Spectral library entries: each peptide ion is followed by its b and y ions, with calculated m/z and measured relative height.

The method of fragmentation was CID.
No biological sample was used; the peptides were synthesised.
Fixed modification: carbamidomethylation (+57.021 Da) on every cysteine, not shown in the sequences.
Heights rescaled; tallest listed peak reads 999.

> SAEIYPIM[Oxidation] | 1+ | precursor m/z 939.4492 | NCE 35
376.190(999) <y3> | 539.253(310) <y4> |
564.266(60) <b5> | 652.337(50) <y5> |
661.319(30) <b6> | 774.403(210) <b7> |
781.380(30) <y6>

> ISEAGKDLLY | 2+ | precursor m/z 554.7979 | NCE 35
182.081(250) <y1> | 201.123(70) <b2> |
295.165(80) <y2> | 330.166(20) <b3> |
401.203(90) <b4> | 408.249(40) <y3> |
454.740(90) <y8²⁺> | 458.225(20) <b5> |
464.261(200) <b9²⁺> | 498.256(20) <y9²⁺> |
523.276(20) <y4> | 586.320(40) <b6> |
651.371(20) <y5> | 701.346(20) <b7> |
708.393(220) <y6> | 779.430(180) <y7> |
814.430(300) <b8> | 908.472(190) <y8> |
927.515(999) <b9> | 995.504(60) <y9>

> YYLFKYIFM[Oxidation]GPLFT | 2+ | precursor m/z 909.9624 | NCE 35
327.134(50) <b2> | 380.218(20) <y3> |
440.218(80) <b3> | 477.271(60) <y4> |
534.292(230) <y5> | 569.802(160) <b8²⁺> |
587.286(70) <b4> | 616.823(20) <y10²⁺> |
671.831(20) <b10²⁺> | 681.328(120) <y6> |
690.357(30) <y11²⁺> | 715.381(170) <b5> |
720.357(130) <b11²⁺> | 746.899(260) <y12²⁺> |
776.899(480) <b12²⁺> | 828.396(559) <y7> |
850.433(999) <b13²⁺> | 878.445(230) <b6> |
941.480(80) <y8> | 991.529(519) <b7> |
1104.543(250) <y9> | 1138.597(180) <b8> |
1232.638(110) <y10> | 1285.633(270) <b9> |
1342.654(90) <b10> | 1552.791(40) <b12>